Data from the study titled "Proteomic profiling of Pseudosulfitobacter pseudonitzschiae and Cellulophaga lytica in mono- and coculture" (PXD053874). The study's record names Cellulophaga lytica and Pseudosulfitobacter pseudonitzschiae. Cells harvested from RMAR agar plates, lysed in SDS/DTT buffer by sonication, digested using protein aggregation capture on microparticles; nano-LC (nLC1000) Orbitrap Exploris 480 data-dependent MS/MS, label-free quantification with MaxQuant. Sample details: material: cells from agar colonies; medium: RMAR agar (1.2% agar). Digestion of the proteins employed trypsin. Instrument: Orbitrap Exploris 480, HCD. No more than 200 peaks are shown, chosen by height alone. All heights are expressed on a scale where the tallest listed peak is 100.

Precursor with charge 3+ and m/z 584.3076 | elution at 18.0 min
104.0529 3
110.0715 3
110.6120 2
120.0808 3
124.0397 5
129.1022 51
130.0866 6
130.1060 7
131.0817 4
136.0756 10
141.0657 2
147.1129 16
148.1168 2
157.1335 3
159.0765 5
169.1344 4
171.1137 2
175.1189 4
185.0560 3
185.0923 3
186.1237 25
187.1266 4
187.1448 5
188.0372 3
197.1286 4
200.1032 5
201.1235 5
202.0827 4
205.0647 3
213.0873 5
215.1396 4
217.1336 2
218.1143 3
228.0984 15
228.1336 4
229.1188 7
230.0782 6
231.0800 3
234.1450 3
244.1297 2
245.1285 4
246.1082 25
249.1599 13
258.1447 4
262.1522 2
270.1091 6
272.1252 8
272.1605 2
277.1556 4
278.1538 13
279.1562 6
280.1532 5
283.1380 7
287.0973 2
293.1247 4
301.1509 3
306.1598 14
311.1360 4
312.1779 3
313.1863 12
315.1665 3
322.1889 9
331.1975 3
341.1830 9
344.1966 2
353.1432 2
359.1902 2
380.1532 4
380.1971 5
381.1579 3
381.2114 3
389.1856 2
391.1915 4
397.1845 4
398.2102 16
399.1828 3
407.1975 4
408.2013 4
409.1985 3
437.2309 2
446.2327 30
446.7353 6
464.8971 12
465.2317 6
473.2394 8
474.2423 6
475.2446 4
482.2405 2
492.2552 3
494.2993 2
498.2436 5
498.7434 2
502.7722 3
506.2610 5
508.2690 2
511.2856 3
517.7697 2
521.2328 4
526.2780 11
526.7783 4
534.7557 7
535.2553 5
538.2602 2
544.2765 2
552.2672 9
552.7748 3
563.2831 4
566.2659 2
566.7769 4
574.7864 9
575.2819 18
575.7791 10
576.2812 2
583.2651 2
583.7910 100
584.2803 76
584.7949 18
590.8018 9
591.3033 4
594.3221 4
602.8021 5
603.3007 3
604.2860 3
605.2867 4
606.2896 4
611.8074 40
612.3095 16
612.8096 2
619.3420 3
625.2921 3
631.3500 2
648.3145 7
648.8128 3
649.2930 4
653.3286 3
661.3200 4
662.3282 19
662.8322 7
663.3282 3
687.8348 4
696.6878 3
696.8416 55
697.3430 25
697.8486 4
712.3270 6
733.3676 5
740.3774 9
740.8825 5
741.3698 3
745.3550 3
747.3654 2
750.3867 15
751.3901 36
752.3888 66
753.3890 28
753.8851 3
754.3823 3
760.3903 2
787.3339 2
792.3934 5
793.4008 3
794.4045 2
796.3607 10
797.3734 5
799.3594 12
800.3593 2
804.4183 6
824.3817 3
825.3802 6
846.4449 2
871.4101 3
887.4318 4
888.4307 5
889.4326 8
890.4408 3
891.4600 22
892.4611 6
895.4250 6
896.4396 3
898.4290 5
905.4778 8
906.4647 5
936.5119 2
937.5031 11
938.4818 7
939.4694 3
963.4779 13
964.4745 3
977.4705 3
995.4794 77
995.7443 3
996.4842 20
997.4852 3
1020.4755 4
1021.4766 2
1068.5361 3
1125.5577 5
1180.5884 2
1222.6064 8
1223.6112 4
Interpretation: SAIGVTPGYTGQLGHHR
Estimated confidence: 90%
Molecular formula: C76H119N25O23
Precursor error: +5.7 ppm
Intensity explained: 12%
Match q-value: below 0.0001
From protein: RagB/SusD domain-containing protein (Celly_0664, F0RB97)
Residues: 316-332
Organism: Cellulophaga lytica
Neutral mass: 1749.901 Da
Stretches of unproven order: S1-A2, G4-V5, G11-Q12, G14-H15
Matched peaks:
y1	175.1189
y2	312.1779
y4	506.2610
y5	619.3420
y7	804.4183
y8	905.4778
y9	1068.5361
y10	1125.5577
y10^2+	563.2831
y11	1222.6064
y11^2+	611.8074
y12^2+	662.3282
y14^2+	740.3774
b2	159.0765
b3	272.1605
b9	846.4449
y11-H2O^2+	602.8021
y12-H2O^2+	653.3286
b2-H2O	141.0657
b6-H2O	511.2856
a2	131.0817
Imm-H	110.0715
Imm-Y	136.0756
y11-H2O^2+ 13C	603.3007
y11^2+ 13C	612.3095
y11^2+ 13C2	612.8096
y12^2+ 13C	662.8322
y12^2+ 13C2	663.3282
y14^2+ 13C	740.8825
y11 13C	1223.6112
Another precursor seems to contribute: DNGKPFVEMK (2+), giving y1 147.1129, b2 230.0782, y2 278.1538, b3 287.0973, y3 407.1975, y6 750.3867, b8 887.4318